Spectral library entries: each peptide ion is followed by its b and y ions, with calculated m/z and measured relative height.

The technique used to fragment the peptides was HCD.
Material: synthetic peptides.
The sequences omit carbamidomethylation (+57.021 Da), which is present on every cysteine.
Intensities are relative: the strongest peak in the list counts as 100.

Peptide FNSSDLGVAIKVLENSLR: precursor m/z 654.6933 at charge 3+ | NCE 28
175.119 2 y1
262.119 33 b2
349.151 7 b3
479.788 3 y8++
489.278 5 y4
536.330 2 y9++
571.848 10 y10++
618.321 8 y5
621.382 5 y11++
649.893 24 y12++
706.435 16 y13++
731.405 9 y6
763.949 24 y14++
807.465 30 y15++
830.473 10 y7
850.981 100 y16++
908.002 25 y17++
958.568 7 y8
1071.652 3 y9
1142.689 4 y10

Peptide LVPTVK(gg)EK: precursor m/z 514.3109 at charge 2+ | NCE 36
147.113 10 y1
213.160 19 b2
276.155 9 y2
408.235 94 y6++
518.293 62 y3
617.362 75 y4
718.409 99 y5
815.462 100 y6

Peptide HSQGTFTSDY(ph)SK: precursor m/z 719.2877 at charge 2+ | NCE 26
147.113 13 y1
225.098 100 b2
234.145 18 y2
353.157 19 b3
410.178 5 b4
477.174 33 y3
511.226 12 b5
592.201 12 y4
602.719 3 b10++
607.242 3 y10++
650.758 16 y11++
658.294 15 b6
679.233 16 y5
759.342 15 b7
780.281 24 y6
846.374 6 b8
927.350 20 y7
961.401 24 b9
1028.397 9 y8
1085.419 46 y9
1204.431 10 b10
1213.477 11 y10
1291.463 10 b11
1300.509 52 y11

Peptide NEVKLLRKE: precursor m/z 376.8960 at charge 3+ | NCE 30
148.060 14 y1
244.093 16 b2
273.174 4 y4++
276.155 9 y2
329.716 17 y5++
343.161 4 b3
393.763 70 y6++
432.257 20 y3
443.298 85 y7++
491.314 6 b8++
507.819 20 y8++
545.341 54 y4
658.425 100 y5
786.520 31 y6

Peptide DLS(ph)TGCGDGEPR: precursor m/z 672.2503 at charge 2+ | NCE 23
175.119 6 y1
229.118 30 b2
272.172 100 y2
395.661 7 y7++
396.117 21 b3
401.214 9 y3
458.236 36 y4
558.195 43 y10++
573.263 16 y5
630.284 72 y6
790.315 35 y7
847.336 91 y8
948.384 50 y9
1115.382 47 y10

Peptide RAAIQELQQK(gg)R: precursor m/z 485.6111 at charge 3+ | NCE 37
175.119 27 y1
270.666 8 b5++
299.183 39 b3
412.267 84 b4
417.257 15 y2
540.325 56 b5
545.315 51 y3
669.368 100 b6
673.374 72 y4
782.452 12 b7
786.458 32 y5
910.510 4 b8
915.501 19 y6

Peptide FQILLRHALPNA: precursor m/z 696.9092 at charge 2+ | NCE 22
276.134 15 b2
301.151 100 y3
389.218 6 b3
414.235 14 y4
485.272 3 y5
490.295 4 b8++
502.302 12 b4
502.804 4 y9++
546.837 16 b9++
559.346 4 y10++
595.364 4 b10++
652.385 14 b11++
771.488 5 b6
778.432 6 y7
891.516 6 y8
908.547 3 b7
979.584 11 b8
1004.600 9 y9
1092.668 81 b9
1117.684 11 y10

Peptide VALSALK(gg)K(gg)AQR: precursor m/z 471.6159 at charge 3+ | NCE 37
171.113 42 b2
175.119 33 y1
284.197 2 b3
303.178 25 y2
374.215 57 y3
429.749 21 y5++
486.291 27 y6++
521.809 10 y7++
565.325 15 y8++
616.353 100 y4
621.867 3 y9++
657.386 2 y10++
858.490 66 y5
971.574 33 y6
1042.612 19 y7
1129.644 25 y8

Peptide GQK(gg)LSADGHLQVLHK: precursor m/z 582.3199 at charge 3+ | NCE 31
147.113 23 y1
186.087 45 b2
284.172 24 y2
397.256 9 y3
428.225 47 b3
437.767 9 y7++
466.277 40 y8++
496.324 5 y4
504.746 9 b9++
523.791 7 y9++
541.309 15 b4
559.309 22 y10++
561.289 4 b10++
602.825 83 y11++
624.383 15 y5
659.367 100 y12++
674.852 6 b12++
731.394 4 b13++
737.467 23 y6
780.436 86 y13++
799.924 5 b14++
871.427 3 b8
874.526 5 y7
931.547 8 y8
1046.574 5 y9
1117.611 4 y10
1204.643 10 y11
1461.781 3 b13

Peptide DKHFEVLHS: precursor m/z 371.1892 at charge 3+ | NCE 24
106.050 57 y1
191.098 23 b3++
228.134 11 y4++
243.109 62 y2
244.129 16 b2
264.632 11 b4++
329.153 55 b5++
356.193 55 y3
366.190 76 y6++
378.687 16 b6++
381.188 65 b3
434.719 39 y7++
435.229 65 b7++
455.261 100 y4
498.767 19 y8++
503.759 57 b8++
528.257 9 b4
584.304 50 y5
657.299 14 b5
731.372 11 y6
756.367 18 b6
869.452 12 b7